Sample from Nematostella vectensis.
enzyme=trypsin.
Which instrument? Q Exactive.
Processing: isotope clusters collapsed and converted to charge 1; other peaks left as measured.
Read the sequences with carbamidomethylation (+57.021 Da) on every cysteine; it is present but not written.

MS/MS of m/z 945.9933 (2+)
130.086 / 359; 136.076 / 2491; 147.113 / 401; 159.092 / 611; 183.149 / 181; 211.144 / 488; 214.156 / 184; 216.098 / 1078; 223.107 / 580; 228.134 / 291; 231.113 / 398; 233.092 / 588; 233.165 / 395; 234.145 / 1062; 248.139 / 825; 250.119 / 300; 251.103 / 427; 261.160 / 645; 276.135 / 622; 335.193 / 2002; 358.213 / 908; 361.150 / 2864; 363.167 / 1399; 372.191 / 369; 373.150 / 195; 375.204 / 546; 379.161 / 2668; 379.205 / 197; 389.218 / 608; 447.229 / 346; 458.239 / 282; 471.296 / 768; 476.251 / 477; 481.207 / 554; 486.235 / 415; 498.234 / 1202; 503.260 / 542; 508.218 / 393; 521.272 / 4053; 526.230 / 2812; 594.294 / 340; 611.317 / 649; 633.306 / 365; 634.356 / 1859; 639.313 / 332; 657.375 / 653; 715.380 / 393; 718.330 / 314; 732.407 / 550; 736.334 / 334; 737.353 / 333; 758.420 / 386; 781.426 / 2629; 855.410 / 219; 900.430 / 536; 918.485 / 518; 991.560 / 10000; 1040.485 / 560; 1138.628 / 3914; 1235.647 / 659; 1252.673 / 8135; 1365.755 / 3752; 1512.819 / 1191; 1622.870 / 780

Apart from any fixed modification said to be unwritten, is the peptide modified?
No modification to report.

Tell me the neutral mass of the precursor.
In daltons, 1889.972, from (m/z − 1.00728) × 2.

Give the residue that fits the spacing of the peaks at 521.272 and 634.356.
The spacing comes out at 113.084. That corresponds to leucine or isoleucine (L/I), residue mass 113.084.

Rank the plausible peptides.
#1 YSQFINFPIFLWTSK (prob. 0.99)

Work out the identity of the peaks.
ion	m/z
y1-NH3	130.086
immonium Y	136.076
y1	147.113
immonium W	159.092
int. PI-CO	183.149
int. PI	211.144
int. SQ	216.098
a2	223.107
int. IN	228.134
b2-H2O	233.092
int. FI-CO	233.165
y2	234.145
int. QF-CO	248.139
b2	251.103
int. FI	261.160
int. QF	276.135
y3	335.193
int. FPI	358.213
b3-H2O	361.150
int. SQF	363.167
int. FIN	375.204
b3	379.161
int. QFI	389.218
int. PIFL	471.296
int. SQFI	476.251
a4	498.234
y4-H2O	503.260
b4-H2O	508.218
y4	521.272
b4	526.230
a5	611.317
y5	634.356
b5	639.313
int. PIFLW	657.375
b6-NH3	736.334
int. PIFLWT	758.420
y6	781.426
b7	900.430
y8	991.560
y9	1138.628
y10-NH3	1235.647
y10	1252.673
y11	1365.755
y12	1512.819
y13-H2O	1622.870

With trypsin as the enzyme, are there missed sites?
No missed cleavages.